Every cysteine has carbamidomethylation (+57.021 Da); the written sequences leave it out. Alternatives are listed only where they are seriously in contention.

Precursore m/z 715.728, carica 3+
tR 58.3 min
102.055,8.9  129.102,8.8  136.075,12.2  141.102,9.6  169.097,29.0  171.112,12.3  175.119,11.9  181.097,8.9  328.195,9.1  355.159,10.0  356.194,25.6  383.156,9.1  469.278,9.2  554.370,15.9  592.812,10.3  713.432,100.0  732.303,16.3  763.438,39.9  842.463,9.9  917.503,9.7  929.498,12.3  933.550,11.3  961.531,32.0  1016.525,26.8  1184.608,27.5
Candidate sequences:
  EPRPVLAPTPASSEPTVAAVR, probability 0.90
Elemental formula: C94H157N27O30
Monoisotopic mass: 2144.1590 Da
Explained intensity: 71%
Cleavages seen: 7 of 20
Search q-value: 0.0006
Order not shown by the fragments: E1-A7, P8-T9, P10-A11, P15-V20
Matched peaks: 713.432 y7; 763.438 b7; 961.531 b9; 169.097 AP internal; 1184.608 y12; 1016.525 y10; 929.498 y9; 171.112 VA internal; 175.119 y1; 592.812 y12++; 842.463 y8; 141.102 AP-CO internal; 328.195 y3-NH3; 102.055 a1

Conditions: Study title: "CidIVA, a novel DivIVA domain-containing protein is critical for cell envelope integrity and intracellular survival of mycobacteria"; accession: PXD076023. Sample details: organism: Mycobacterium smegmatis; material: cell lysate immunoprecipitate; treatment: anti-FLAG pull-down; time: 12 h growth. Proteolytic enzyme: trypsin. Instrument = orbitrap; fragmentation = HCD.